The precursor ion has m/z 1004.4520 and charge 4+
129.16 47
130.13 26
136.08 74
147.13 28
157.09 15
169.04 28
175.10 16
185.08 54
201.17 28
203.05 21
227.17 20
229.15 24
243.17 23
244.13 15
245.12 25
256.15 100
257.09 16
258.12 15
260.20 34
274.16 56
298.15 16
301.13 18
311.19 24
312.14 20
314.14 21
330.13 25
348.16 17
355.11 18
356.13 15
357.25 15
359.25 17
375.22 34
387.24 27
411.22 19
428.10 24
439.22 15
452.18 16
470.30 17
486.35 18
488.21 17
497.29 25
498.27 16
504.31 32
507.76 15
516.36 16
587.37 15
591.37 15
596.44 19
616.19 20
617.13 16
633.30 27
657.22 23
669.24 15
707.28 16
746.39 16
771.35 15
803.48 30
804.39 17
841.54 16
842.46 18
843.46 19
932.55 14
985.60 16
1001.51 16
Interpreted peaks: no ion series assigned
Match: no peptide assigned

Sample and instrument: This one is from Mus musculus. Run on Orbitrap Fusion Lumos. Low-resolution MS/MS; allow 0.5 m/z on fragment masses.